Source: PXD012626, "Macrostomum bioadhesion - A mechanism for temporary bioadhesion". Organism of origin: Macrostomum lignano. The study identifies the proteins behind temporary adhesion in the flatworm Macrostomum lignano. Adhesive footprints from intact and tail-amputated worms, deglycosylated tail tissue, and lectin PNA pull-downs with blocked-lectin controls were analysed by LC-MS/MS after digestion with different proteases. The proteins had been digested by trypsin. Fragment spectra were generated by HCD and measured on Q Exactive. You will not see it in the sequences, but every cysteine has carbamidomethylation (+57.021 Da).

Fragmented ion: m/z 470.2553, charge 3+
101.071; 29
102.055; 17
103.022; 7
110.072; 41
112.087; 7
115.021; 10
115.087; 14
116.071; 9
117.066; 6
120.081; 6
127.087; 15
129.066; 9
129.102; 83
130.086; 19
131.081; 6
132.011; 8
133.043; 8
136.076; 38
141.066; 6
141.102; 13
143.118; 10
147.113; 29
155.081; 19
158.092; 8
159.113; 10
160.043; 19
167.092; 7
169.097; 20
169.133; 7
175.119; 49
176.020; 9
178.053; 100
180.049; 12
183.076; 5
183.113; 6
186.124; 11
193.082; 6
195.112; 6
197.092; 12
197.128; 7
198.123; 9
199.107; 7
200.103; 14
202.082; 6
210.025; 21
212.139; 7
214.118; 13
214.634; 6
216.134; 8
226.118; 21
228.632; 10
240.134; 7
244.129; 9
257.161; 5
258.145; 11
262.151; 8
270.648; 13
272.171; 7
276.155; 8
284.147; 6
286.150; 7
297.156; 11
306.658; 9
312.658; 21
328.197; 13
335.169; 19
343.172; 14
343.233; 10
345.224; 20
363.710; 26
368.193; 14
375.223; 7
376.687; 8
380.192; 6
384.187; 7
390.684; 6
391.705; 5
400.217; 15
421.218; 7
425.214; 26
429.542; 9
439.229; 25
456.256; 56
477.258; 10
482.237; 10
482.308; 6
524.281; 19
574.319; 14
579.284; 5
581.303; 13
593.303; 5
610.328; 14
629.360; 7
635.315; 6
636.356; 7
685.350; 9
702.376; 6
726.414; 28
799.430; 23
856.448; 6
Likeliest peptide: KGAAQPGPQAQVEK [almost certain]
Modifications: none | Chemical formula: C60H101N19O20 | Calculated mass: 1407.7470 Da | Precursor error: -2.1 ppm | Bond coverage: 11 of 13 | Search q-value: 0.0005 | Protein: Uncharacterized protein (BOX15_Mlig007387g1, A0A267EGK1) | Location: 647-660 | Organism: Macrostomum lignano | Order taken from the database: K1-G2, A10-Q11
Annotation: Imm-Q at 101.07 | Imm-E at 102.06 | b3-H2O++ at 120.08 | y1-H2O at 129.10 | y1-NH3 at 130.09 | y1 at 147.11 | b2-NH3 at 169.10 | b2 at 186.12 | internal-GAA at 200.10 | b5++ at 228.63 | b3-NH3 at 240.13 | b3 at 257.16 | y2-H2O at 258.15 | y2 at 276.16 | b7-NH3++ at 297.16 | b4 at 328.20 | internal-AAQP at 368.19 | y3 at 375.22 | internal-QPGP at 380.19 | y7-NH3++ at 391.71 | y7++ at 400.22 | internal-PQAQ at 425.21 | b5-NH3 at 439.23 | b5 at 456.26 | y9++ at 477.26 | internal-PQAQV at 524.28 | y5 at 574.32 | internal-PGPQAQ at 579.28 | b7-NH3 at 593.30 | b7 at 610.33 | y6-NH3 at 685.35 | y6 at 702.38 | y7 at 799.43 | y8 at 856.45